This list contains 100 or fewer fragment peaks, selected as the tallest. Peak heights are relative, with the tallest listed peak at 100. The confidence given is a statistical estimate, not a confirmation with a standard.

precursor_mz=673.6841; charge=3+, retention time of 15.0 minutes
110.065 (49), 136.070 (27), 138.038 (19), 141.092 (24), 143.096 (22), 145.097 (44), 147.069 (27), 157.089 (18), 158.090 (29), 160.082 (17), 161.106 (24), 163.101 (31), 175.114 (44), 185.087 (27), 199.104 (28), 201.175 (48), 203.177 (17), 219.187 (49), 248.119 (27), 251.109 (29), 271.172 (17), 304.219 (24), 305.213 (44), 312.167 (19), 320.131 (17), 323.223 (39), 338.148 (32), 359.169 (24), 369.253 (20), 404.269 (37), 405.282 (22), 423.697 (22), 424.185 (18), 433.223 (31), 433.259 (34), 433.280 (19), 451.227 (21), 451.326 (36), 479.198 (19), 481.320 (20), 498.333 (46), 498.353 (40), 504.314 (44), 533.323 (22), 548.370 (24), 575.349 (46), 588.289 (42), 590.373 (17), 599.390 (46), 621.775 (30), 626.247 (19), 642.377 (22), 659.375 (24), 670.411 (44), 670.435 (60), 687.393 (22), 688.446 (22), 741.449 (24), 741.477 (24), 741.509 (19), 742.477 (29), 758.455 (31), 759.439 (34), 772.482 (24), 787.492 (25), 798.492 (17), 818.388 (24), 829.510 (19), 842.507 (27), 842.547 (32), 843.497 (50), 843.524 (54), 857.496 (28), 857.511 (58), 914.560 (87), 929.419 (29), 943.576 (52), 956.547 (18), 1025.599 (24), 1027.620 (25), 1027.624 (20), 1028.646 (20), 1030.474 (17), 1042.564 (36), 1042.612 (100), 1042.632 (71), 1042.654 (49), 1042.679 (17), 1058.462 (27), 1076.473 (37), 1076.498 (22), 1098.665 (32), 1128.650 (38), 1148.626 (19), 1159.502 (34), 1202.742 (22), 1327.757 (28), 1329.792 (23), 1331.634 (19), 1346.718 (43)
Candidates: {"[Acetyl]-AHSIHEETETTAATPLLR": "99%"}
Modifications: acetylation on the N-terminus
Elemental formula: C86H139N25O31
Precursor mass error: +11.7 ppm
Matched intensity: 21%
Backbone bonds with an ion: 12 of 17
Species: Arachis hypogaea
Measured neutral mass: 2018.030 Da
Order taken from the database: A1-H2, T8-E9, P15-R18
Annotated peaks: 498.33 = y4; 599.39 = y5; 670.44 = y6; 741.45 = y7; 842.51 = y8; 943.58 = y9; 251.11 = b2; 338.15 = b3; 451.23 = b4; 588.29 = b5; 359.17 = b6^2; 423.70 = b7^2; 1076.47 = b9; 158.09 = y1-NH3; 271.17 = y2-NH3; 481.32 = y4-NH3; 320.13 = b3-H2O; 433.22 = b4-H2O; 929.42 = b8-H2O; 1058.46 = b9-H2O; 1159.50 = b10-H2O

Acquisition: The sample comes from Arachis hypogaea. Sample conditions: run type: fraction series; material: shell; extract: high-pH reversed-phase peptide fraction; itraq channels: mixed treatment conditions. The proteins had been digested by trypsin. Data acquired on TripleTOF 5600.